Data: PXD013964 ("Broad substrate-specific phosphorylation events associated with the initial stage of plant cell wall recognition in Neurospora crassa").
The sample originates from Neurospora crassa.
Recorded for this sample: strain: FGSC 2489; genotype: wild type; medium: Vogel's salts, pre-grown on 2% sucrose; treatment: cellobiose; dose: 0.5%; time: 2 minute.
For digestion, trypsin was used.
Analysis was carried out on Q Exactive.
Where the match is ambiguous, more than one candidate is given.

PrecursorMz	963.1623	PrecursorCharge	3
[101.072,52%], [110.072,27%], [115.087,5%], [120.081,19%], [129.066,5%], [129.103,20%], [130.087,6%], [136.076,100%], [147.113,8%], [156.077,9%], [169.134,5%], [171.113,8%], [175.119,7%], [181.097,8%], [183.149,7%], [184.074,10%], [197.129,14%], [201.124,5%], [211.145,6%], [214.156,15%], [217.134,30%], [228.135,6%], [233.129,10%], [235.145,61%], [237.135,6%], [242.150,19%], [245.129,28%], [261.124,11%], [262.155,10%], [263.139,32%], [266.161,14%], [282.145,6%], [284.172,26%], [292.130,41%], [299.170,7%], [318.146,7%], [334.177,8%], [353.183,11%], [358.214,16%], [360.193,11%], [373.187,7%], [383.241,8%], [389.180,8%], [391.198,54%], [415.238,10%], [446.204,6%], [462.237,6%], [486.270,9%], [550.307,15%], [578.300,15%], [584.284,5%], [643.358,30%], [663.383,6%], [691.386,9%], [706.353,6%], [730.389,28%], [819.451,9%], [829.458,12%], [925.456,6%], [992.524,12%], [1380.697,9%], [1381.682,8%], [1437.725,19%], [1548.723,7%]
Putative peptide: VYQIGAPFLGYLQGPYQYVSPYVHK
Confidence: 0.90
Modified residues: none | Chemical formula: C141H199N31O35 | Error: -3.3 ppm | Explained intensity: 80% | Cleavages seen: 11 of 24 | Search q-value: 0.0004 | Protein: CAP20-virulence factor (NCU03370, V5IN93) | Position in protein: 59-83 | Protein's organism: Neurospora crassa | Neutral mass: 2886.465 Da
Fragment annotation:
101.072	Q immonium
110.072	H immonium
120.081	F immonium
129.066	internal GA
129.103	y1-H2O
130.087	y1-NH3
136.076	Y immonium
147.113	y1
171.113	internal IG
214.156	internal QI-CO
233.129	internal PY-CO
235.145	a2
237.135	internal VH
242.150	internal QI
245.129	b2-H2O
261.124	internal PY
263.139	b2
266.161	y2-H2O
284.172	y2
292.130	internal YQ
299.170	internal QIG
318.146	internal GPY
334.177	internal LGY
358.214	internal PFL
360.193	internal PYV
373.187	b3-H2O
383.241	y3
389.180	internal PYQ
391.198	b3
415.238	internal PFLG
446.204	internal QGPY
462.237	internal YQIG
486.270	b4-H2O
578.300	internal PFLGY
643.358	y5
691.386	internal PFLGYL
730.389	y6
829.458	y7
992.524	y8
1380.697	y11
1437.725	y12